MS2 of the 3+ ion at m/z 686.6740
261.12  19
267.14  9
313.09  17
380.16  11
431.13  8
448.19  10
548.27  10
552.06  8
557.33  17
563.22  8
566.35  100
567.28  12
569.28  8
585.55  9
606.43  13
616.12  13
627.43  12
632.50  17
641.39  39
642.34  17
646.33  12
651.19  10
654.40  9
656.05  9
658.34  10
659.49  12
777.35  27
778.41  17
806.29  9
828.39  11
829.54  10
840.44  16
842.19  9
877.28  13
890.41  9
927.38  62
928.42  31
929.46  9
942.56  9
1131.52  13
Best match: SAAHLQGYVPSGLVDDAAMR
ID confidence: 0.90
Formula: C88H140N26O29S
Calculated mass: 2057.0000 Da
Mass error: +0.1 ppm
Matched intensity: 62%
Bonds covered: 8 of 19
Protein match: Uncharacterized protein (TCDM_02918, V5DLN7)
Position in protein: 599-618
Species: Trypanosoma cruzi
Precursor neutral mass: 2057.000 Da
Order not shown by the fragments: S1-Y8, P10-G12, V14-D15
What each peak is: 448.19 y4 | 563.22 y5 | 777.35 y7 | 890.41 y8 | 1131.52 y11 | 566.35 y11++ | 616.12 y12++ | 828.39 b8 | 927.38 b9 | 641.39 b13++ | 806.29 b16++ | 877.28 b18++ | 942.56 b19++ | 431.13 y4-NH3 | 557.33 y11-H2O++ | 632.50 b13-H2O++ | 778.41 y7 13C | 928.42 b9 13C

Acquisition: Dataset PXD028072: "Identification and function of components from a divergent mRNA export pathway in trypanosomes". Sample organism: Trypanosoma cruzi Dm28c. Experimental condition: strain: Dm28c; genotype: wild type. Protease: trypsin. The measurements were made on LTQ Orbitrap XL ETD. The fragment scans are low resolution (about ±0.5 m/z).